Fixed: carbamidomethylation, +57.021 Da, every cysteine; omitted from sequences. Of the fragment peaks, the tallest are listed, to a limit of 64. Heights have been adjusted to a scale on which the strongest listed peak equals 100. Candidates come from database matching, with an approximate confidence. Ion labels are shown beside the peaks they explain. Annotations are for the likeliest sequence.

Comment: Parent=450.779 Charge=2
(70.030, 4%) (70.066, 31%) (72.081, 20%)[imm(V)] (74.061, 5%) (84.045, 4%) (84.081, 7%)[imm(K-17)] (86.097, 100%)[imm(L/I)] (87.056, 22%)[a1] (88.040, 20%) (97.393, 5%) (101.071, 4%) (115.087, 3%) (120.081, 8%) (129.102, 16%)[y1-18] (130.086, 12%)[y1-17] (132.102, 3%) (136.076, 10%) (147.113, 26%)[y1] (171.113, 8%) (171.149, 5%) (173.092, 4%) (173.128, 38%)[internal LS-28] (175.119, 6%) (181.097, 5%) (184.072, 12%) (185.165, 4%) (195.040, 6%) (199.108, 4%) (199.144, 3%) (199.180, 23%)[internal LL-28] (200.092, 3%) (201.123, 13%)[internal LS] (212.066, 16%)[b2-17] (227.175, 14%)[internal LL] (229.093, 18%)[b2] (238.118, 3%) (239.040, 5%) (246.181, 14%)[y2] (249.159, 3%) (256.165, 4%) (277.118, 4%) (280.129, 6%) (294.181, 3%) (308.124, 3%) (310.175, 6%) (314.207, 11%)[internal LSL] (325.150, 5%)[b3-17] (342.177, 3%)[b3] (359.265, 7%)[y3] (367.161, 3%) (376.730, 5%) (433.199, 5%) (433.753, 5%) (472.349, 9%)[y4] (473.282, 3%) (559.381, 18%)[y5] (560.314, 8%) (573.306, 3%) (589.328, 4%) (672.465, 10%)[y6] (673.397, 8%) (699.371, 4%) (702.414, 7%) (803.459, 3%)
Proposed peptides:
  NNLSLLVK - very strong, 99%
Theoretical neutral mass: 899.5440 Da
Explained intensity: 61%
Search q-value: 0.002
Termini: one end was not made by the enzyme
Order taken from the database: none

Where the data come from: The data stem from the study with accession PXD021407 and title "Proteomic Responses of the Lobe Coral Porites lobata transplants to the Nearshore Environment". organism=Porites lobata. The sample: material: coral fragment; extract: host S9 post-mitochondrial protein fraction, tryptic digest. enzyme=trypsin. Precursors were fragmented using HCD; instrument: Q Exactive.